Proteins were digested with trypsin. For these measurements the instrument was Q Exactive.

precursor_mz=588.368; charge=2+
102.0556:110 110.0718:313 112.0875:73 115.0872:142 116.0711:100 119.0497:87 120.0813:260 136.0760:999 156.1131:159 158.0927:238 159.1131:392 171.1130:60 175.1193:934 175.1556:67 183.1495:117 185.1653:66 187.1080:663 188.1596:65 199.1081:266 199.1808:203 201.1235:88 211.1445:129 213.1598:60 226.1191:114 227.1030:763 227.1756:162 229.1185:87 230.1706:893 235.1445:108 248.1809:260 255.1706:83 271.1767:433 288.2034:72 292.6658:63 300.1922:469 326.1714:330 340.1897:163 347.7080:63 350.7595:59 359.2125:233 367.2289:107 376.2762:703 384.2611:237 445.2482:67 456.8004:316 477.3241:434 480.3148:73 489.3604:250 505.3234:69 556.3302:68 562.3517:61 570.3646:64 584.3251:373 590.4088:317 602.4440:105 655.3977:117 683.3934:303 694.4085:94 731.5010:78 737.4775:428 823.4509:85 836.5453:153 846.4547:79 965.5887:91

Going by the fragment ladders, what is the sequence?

The uncharged mass of the precursor at m/z 588.368 (2+) is 1174.721 Da.

Reading the y ions from the C-terminus, with water plus a proton (19.018) as the start:
y1 376.2762: +357.2584 = K(+229.16)
y2 477.3241: +101.0479 = T
y3 590.4088: +113.0847 = L/I
y4 737.4775: +147.0687 = F
y5 836.5453: +99.0678 = V
y6 965.5887: +129.0434 = E
Subtracting the last y ion from MH+: 210.14 = maybe L/I + P; order not shown

b ladder as read from the N-terminus, with a proton (1.007) as the base:
b2 211.1445: +210.1372 = maybe L/I + P; order not shown
b3 340.1897: +129.0452 = E

Combined: <210.1372>EVFLTK[+229.1629]. These steps give only the mass of each gap. Leu and Ile weigh the same, so both are written L.

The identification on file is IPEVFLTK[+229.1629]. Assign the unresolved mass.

- IP: calculated 210.137, observed 210.1372
The peptide's calculated mass is 1174.716 Da.

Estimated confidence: 99%
Fragment matches: Imm-E = 102.06; Imm-F = 120.08; a2 = 183.15; b2 = 211.14; whole tag = 230.17; b3 = 340.19; y1 = 376.28; y2 = 477.32; y3 = 590.41; y4 = 737.48; y5 = 836.55; y6 = 965.59